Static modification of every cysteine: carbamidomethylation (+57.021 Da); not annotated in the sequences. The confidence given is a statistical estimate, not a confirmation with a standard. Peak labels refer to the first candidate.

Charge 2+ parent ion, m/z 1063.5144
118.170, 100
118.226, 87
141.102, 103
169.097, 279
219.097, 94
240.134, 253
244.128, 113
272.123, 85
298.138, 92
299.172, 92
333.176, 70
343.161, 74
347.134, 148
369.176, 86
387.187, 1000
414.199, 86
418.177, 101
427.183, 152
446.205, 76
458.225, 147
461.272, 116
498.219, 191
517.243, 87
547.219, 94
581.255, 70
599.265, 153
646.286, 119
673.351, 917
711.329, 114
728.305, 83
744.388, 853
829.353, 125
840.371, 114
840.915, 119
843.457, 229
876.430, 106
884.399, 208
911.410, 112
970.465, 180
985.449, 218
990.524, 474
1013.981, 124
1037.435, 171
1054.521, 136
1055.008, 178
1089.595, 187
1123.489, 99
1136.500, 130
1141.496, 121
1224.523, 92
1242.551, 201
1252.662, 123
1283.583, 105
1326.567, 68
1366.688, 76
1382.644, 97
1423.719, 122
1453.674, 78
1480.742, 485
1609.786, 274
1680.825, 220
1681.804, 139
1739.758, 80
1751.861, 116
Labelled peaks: 333.176 [y3]; 461.272 [y4]; 673.351 [y6]; 744.388 [y7]; 843.457 [y8]; 990.524 [y9]; 1089.595 [y10]; 1252.662 [y11]; 1366.688 [y12]; 1423.719 [y13]; 1480.742 [y14]; 1609.786 [y15]; 1680.825 [y16]; 840.915 [y16(2+)]; 1751.861 [y17]; 876.430 [y17(2+)]; 970.465 [y19(2+)]; 1013.981 [y20(2+)]; 244.128 [b3]; 446.205 [b5]; 517.243 [b6]; 646.286 [b7]; 1037.435 [b11]; 1136.500 [b12]; 1283.583 [b13]; 1382.644 [b14]; 1453.674 [b15]; 169.097 [b2-H2O]; 1055.008 [precursor-NH3(2+)]; 272.123 [int. AAE]
Match: VSGMAAEGGNYVFVAPDKEGK
How sure: high, 99%
Also possible: none
Calculated monoisotopic mass: 2125.0150 Da; Error: -0.4 ppm; Explained intensity: 56%; Bonds covered: 17 of 20; Order not fixed by the main ion series: P16-D17, E19-K21
Probably co-isolated: AAAEAPAEEATETPAEEAPAAE, 2+, precursor 1063.46. Ions: 219.097 [y2]; 343.161 [b4]; 387.187 [y4]; 414.199 [b5]; 458.225 [y5]; 711.329 [b8]; 840.371 [b9]; 884.399 [y9]; 911.410 [b10]; 985.449 [y10]; 1141.496 [b12]; 1242.551 [b13]; 1739.758 [b18]

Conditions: The protein sample was treated with trypsin for digestion. Acquisition: HCD on Orbitrap Exploris 480.